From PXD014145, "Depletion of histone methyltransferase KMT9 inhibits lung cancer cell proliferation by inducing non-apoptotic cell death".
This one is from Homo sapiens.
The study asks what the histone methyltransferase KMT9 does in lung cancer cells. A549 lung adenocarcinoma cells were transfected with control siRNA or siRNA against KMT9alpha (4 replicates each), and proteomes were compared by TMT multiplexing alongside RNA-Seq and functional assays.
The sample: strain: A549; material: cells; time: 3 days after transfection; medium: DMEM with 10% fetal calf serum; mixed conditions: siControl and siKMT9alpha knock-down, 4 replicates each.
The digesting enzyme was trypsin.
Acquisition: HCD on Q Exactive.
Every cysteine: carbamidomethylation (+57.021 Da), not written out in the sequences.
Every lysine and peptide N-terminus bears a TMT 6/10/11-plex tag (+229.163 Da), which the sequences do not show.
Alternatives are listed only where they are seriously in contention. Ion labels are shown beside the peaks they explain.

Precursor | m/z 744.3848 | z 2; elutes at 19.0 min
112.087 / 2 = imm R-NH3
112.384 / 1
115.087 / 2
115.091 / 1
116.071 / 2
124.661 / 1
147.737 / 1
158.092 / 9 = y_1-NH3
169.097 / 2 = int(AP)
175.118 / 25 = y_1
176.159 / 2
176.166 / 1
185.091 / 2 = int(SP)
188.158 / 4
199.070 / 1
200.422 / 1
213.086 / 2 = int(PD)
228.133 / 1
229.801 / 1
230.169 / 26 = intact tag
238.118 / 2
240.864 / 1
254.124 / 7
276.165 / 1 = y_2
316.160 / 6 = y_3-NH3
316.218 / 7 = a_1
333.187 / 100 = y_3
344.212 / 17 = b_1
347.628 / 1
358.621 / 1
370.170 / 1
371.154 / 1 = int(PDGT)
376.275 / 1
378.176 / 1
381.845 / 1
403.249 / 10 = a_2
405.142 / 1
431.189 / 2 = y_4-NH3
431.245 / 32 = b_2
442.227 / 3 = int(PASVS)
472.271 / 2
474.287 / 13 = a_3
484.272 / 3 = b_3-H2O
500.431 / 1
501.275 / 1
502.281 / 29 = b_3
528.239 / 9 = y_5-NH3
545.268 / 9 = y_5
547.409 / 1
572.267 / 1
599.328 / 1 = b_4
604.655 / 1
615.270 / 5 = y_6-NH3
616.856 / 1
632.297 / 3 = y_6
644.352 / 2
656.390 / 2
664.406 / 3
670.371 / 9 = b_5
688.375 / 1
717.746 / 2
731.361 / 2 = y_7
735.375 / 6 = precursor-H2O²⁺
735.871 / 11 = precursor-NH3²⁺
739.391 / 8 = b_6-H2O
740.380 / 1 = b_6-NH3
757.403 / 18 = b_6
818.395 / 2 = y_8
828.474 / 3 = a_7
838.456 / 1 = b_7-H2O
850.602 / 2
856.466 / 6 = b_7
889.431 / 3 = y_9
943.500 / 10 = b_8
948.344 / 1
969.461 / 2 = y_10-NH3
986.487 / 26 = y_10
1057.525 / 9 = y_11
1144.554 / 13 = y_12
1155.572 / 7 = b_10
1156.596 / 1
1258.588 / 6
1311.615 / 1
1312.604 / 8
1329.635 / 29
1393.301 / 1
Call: NSAPASVSPDGTR, probability 0.99
Calculated monoisotopic mass: 1486.7579 Da
Error: -1.9 ppm
Explained intensity: 81%
Cleavages seen: 11 of 12
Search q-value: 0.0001
Taxon: Homo sapiens